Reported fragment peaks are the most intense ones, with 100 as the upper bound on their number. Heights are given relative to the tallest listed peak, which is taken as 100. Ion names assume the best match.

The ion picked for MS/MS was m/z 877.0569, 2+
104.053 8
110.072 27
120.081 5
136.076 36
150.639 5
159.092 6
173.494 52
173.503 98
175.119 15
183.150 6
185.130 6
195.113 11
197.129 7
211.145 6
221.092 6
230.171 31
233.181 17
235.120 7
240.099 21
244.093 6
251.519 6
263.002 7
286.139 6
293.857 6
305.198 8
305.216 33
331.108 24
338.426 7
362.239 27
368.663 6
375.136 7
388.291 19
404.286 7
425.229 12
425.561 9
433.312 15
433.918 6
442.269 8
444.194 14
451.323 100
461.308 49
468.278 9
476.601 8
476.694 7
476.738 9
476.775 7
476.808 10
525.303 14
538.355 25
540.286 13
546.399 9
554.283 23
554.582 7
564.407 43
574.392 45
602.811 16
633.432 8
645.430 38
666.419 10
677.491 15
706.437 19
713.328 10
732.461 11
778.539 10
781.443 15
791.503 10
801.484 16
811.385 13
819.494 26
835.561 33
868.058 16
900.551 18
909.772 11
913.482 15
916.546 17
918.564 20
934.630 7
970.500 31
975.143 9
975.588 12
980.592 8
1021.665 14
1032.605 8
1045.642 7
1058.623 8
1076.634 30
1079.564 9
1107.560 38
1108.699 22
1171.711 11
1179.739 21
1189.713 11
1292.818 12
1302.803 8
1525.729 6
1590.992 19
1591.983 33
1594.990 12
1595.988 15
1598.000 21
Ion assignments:
305.22  tag ion
362.24  b1
433.31  a2
451.32  y1
461.31  b2
546.40  a3
564.41  y2
574.39  b3
645.43  b4
677.49  y3
732.46  b5
778.54  y4
791.50  a6
801.48  b6-H2O
819.49  b6
835.56  y5
868.06  precursor-H2O(2+)
900.55  b7-H2O
918.56  b7
934.63  y6
975.59  b8
1021.67  y7
1058.62  b9-H2O
1076.63  b9
1108.70  y8
1171.71  b10-H2O
1179.74  y9
1189.71  b10
1292.82  y10
1302.80  b11
Leading candidate: [+304.2071]-GVIASSVGTILK[+304.2071] - confident
Molecular formula: C67[13C]14H143N15[15N]4O22; Theoretical neutral mass: 1752.1006 Da; Precursor mass error: -0.8 ppm; Matched intensity: 41%; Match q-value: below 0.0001; Protein match: CTP synthase 1 (Ctps1, P70698); Location: 17-28; Taxon: Mus musculus; Neutral mass: 1752.099 Da; Residues the ladder does not order: none

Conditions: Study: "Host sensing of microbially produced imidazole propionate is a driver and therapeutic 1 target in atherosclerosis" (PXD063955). Organism of origin: Mus musculus. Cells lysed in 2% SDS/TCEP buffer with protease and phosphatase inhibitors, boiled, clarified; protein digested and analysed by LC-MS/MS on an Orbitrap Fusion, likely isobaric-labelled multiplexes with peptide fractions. Digest: trypsin. Spectra were acquired by HCD fragmentation; the instrument was Orbitrap Fusion.